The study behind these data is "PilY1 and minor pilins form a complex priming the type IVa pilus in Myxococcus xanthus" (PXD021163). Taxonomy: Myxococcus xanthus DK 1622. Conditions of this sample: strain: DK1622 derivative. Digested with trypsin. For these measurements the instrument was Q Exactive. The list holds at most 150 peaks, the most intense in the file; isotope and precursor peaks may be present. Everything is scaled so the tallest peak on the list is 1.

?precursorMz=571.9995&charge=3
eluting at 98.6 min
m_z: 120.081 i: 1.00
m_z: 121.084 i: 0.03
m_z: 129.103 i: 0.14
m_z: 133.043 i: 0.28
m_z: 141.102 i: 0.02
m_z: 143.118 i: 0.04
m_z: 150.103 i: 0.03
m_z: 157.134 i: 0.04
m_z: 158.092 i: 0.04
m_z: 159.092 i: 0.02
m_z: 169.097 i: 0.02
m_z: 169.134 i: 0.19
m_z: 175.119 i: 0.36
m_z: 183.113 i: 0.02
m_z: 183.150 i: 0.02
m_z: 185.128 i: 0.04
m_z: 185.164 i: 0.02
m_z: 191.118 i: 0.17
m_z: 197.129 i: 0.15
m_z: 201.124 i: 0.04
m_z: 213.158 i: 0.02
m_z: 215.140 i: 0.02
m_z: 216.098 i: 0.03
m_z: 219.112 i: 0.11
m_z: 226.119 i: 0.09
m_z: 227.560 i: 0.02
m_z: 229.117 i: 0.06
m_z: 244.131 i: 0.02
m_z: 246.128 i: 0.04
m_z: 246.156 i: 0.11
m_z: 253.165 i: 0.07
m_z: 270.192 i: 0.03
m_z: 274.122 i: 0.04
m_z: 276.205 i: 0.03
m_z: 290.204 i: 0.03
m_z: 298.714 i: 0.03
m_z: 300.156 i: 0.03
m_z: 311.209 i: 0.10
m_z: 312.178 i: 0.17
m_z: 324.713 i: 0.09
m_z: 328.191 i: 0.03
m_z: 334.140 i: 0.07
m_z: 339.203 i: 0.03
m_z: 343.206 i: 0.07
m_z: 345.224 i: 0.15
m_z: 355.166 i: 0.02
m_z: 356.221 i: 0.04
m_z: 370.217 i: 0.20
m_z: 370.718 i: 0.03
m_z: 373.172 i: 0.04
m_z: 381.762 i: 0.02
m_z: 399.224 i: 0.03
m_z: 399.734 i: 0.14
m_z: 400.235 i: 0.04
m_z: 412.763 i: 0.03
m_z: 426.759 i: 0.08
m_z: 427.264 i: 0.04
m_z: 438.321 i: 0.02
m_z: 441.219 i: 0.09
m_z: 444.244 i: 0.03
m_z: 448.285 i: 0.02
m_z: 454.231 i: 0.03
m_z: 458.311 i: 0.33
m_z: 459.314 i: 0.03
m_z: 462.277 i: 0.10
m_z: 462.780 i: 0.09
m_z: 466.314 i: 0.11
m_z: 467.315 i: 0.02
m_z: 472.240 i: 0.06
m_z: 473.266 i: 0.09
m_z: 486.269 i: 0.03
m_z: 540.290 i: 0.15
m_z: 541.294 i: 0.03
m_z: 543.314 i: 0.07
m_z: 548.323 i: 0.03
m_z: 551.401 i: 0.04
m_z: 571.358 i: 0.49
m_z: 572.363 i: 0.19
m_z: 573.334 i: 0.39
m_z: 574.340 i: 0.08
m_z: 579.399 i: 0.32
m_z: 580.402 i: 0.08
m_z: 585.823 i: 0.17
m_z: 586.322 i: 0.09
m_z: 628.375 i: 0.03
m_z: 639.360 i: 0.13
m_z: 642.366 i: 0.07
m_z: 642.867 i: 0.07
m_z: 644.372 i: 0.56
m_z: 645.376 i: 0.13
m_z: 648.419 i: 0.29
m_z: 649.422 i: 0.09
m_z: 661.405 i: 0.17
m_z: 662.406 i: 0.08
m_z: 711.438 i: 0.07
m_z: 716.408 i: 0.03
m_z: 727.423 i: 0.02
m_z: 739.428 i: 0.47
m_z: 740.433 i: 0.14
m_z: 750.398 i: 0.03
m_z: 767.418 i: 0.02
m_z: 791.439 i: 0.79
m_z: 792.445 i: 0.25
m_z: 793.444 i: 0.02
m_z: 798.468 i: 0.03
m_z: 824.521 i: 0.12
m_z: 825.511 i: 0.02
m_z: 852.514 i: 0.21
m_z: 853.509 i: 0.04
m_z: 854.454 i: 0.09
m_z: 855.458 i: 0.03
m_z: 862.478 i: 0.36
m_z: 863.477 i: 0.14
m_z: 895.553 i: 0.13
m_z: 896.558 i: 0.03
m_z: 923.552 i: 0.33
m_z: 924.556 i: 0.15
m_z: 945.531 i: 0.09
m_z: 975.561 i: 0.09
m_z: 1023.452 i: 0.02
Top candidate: LRPVLC[+57.0215]LAFADLVAR
Assignment confidence: firm, 99%
Competing matches: n/a
Formula: C78H132N22O19S
Monoisotopic mass: 1712.9760 Da
Precursor error: +0.4 ppm
Share of listed intensity explained: 64%
Bond coverage: 11 of 14
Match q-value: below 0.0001
Organism: Myxococcus xanthus
Neutral mass: 1712.977 Da
Fragment ions: 120.081 [imm. F] | 791.439 [y7+] | 644.372 [y6+] | 739.428 [b6+] | 862.478 [y8+] | 175.119 [y1+] | 458.311 [y4+] | 923.552 [b8+] | 579.399 [b5+] | 133.043 [imm. C(cam)] | 792.445 [y7+ 13C] | 852.514 [b7+] | 370.217 [b6++] | 169.134 [internal PV-CO] | 191.118 [internal AF-CO] | 345.224 [y3+] | 924.556 [b8+ 13C] | 197.129 [internal PV] | 863.477 [y8+ 13C] | 740.433 [b6+ 13C] | 645.376 [y6+ 13C] | 895.553 [a8+] | 824.521 [a7+] | 466.314 [b4+] | 246.156 [y2+] | 219.112 [internal AF] | 462.277 [b8++] | 975.561 [y9+] | 462.780 [b8++ 13C] | 426.759 [b7++] | 580.402 [b5+ 13C] | 711.438 [a6+] | 253.165 [b2-NH3+] | 334.140 [internal FAD] | 229.117 [internal DL] | 201.124 [internal DL-CO] | 274.122 [internal LC[+57.0215]] | 427.264 [b7++ 13C] | 551.401 [a5+] | 157.134 [internal LA-CO] | 185.128 [internal LA] | 246.128 [internal LC[+57.0215]-CO] | 158.092 [y1-NH3+] | 370.718 [b6++ 13C] | 896.558 [a8+ 13C] | 270.192 [b2+] | 399.224 [internal ADLV] | 290.204 [b5++] | 459.314 [y4+ 13C] | 300.156 [internal ADL] | 121.084 [imm. F 13C] | 438.321 [a4+] | 213.158 [internal VL] | 793.444 [y7+ 13C2] | 467.315 [b4+ 13C] | 185.164 [internal VL-CO]